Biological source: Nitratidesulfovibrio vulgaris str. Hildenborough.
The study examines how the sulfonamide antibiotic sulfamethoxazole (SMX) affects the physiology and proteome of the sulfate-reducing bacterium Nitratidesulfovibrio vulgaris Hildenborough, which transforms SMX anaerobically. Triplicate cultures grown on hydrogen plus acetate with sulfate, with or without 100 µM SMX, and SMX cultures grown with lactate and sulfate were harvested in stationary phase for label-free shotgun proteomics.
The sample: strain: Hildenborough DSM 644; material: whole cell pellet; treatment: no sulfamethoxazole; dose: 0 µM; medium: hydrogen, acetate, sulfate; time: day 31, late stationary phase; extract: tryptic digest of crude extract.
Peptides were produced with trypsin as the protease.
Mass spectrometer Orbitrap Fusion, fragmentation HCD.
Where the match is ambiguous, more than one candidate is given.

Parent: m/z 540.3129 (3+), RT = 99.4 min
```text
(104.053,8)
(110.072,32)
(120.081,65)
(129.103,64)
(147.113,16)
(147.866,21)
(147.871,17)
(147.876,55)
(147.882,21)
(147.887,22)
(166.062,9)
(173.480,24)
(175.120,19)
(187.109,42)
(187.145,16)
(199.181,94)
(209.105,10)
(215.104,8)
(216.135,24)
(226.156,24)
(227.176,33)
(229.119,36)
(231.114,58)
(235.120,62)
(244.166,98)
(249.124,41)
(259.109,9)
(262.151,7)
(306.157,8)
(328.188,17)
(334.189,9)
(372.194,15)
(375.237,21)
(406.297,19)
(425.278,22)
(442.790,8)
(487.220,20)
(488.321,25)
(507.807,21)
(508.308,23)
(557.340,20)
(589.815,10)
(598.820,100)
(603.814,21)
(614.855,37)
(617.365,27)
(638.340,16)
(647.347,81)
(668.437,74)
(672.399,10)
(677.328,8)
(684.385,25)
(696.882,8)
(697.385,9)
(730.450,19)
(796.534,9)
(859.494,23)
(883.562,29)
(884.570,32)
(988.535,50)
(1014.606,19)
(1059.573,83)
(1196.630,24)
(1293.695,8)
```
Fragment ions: y1 = 175.120, y2 = 262.151, y3 = 375.237, y4 = 488.321, y5 = 617.365, y6 = 730.450, y7 = 859.494, y8 = 988.535, y9 = 1059.573, y10 = 1196.630, y10^2 = 598.820, y11 = 1293.695, y11^2 = 647.347, y12^2 = 696.882, b2 = 227.176, y10-H2O^2 = 589.815, y11-H2O^2 = 638.340, a2 = 199.181, internal-PHA = 306.157, internal-VPH = 334.189, internal-PHAEEL = 677.328, imm(H) = 110.072, y12^2 M+1 = 697.385
Proposed peptide: IIVPHAEELEIISR [0.99]
PTMs: none
Molecular formula: C73H123N19O22
Precursor error: +4.9 ppm
Intensity explained: 38%
Cleavages seen: 12 of 13
Protein match: Pyruvate ferredoxin oxidoreductase, alpha subunit, putative (DVU_1945, Q72AP7)
Species: Nitratidesulfovibrio vulgaris
Observed mass: 1617.917 Da
Order taken from the database: none
Apparently also in the isolation window: EFIDVMSKPLTLPK [z=3] - y1 = 147.113, y2 = 244.166, y6 = 668.437, y7 = 796.534, y8 = 883.562, y9 = 1014.606